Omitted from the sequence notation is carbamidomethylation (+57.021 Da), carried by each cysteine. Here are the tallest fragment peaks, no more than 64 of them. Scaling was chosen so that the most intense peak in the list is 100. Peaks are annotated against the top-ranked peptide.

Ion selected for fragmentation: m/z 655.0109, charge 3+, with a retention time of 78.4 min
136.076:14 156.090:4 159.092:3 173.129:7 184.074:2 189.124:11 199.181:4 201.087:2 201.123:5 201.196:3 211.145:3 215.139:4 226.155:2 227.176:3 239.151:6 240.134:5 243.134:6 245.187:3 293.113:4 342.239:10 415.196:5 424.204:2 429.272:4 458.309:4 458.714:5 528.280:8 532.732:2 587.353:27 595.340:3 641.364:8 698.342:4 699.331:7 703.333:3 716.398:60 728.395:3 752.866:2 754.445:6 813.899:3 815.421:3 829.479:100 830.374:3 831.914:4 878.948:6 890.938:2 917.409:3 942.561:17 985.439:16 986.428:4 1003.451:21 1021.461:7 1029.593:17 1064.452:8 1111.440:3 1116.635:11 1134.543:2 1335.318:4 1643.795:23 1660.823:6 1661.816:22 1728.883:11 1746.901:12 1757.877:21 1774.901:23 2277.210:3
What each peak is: 189.124 is y2 +LG, 458.309 is y4 +RI, 587.353 is y5 +E, 716.398 is y6 +E, 829.479 is y7 +L, 942.561 is y8 +I, 1029.593 is y9 +S, 1116.635 is y10 +S, 424.204 is b8 2+, 1021.461 is b10 +SS, 1134.543 is b11 +I, 1661.816 is b15, 1774.901 is b16 +I, 239.151 is b2-H2O, 240.134 is b2-NH3, 698.342 is b7-H2O, 699.331 is b7-NH3, 830.374 is b8-NH3, 415.196 is b8-H2O 2+, 917.409 is b9-NH3, 458.714 is b9-H2O 2+, 1003.451 is b10-H2O, 1643.795 is b15-H2O, 1757.877 is b16-NH3, 878.948 is b16-H2O 2+, 1746.901 is a16, 173.129 is SI-CO internal, 199.181 is IL-CO internal, 201.087 is AE internal, 201.123 is SI internal, 215.139 is LE-CO internal, 227.176 is IL internal, 243.134 is LE internal, 528.280 is LEER internal
Putative IDs:
- QKTGTAEMSSILEERILG [very strong, 99%]
Molecular formula: C82H143N23O30S; Calculated monoisotopic mass: 1962.0092 Da; Precursor error: +0.9 ppm; Taxon: Homo sapiens; Stretches of unproven order: Q1-M8, L17-G18

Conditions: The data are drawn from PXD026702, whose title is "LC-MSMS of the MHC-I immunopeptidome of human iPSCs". The sample derives from Homo sapiens. Conditions of this sample: strain: Fibro-iPSC; material: cells; treatment: untreated; extract: MHC class I immunoprecipitation (W6/32). The peptides were measured without protease digestion. The experiment used Q Exactive HF as its mass spectrometer.